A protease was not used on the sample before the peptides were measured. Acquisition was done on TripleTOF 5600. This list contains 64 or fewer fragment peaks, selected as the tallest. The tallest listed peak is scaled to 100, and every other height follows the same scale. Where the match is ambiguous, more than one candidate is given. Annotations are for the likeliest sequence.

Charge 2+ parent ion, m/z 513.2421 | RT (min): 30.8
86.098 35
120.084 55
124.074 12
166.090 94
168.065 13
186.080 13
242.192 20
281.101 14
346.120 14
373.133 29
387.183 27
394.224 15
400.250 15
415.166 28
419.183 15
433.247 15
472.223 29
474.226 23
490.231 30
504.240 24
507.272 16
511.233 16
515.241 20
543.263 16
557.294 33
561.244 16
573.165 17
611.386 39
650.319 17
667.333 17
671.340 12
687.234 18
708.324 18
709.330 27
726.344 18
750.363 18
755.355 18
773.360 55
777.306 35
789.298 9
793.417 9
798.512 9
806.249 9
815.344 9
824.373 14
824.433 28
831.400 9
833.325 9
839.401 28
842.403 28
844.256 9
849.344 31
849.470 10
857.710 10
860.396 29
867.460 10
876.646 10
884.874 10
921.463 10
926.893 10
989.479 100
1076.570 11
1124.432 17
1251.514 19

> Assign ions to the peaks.
86.098 is imm L/I, 346.120 is internal EDT, 387.183 is b7++, 504.240 is parent-H2O++, 557.294 is b5, 708.324 is y6-H2O, 726.344 is y6, 755.355 is b7-H2O, 773.360 is b7, 839.401 is y7, 842.403 is b8-H2O, 860.396 is b8

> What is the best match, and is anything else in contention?
GEIKEDTSF, probability 0.95

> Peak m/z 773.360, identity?
The peak at m/z 773.360 comes from b7, that is, the first 7 residues (GEIKEDT), charge 1+.